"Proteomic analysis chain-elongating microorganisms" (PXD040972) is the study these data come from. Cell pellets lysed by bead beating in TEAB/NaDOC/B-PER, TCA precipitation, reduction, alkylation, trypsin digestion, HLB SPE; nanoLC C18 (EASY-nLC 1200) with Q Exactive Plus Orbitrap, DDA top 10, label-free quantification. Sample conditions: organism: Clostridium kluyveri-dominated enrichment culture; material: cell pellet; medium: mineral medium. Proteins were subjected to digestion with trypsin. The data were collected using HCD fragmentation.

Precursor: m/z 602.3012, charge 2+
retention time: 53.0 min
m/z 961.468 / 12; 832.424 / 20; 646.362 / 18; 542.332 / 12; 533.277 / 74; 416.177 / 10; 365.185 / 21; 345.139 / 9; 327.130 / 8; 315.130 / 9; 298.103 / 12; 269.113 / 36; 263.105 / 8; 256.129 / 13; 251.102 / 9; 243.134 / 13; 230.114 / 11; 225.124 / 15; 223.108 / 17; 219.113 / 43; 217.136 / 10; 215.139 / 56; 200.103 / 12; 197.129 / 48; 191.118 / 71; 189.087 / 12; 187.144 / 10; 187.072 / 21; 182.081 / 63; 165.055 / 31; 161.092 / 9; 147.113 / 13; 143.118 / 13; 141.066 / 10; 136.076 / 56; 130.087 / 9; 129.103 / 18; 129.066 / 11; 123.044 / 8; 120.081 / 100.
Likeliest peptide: ELEGELPASMK
Probability correct: 99%
Modified residues: none | Elemental formula: C51H86N12O19S | Theoretical neutral mass: 1202.5853 Da | Explained intensity: 30% | Bonds covered: 6 of 10 | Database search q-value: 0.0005 | Neutral mass: 1202.588 Da
Annotation:
147.113	y1
365.185	y3
533.277	y5
646.362	y6
832.424	y8
961.468	y9
243.134	b2
129.103	y1-H2O
130.087	y1-NH3
225.124	b2-H2O
215.139	a2
256.129	int(PAS)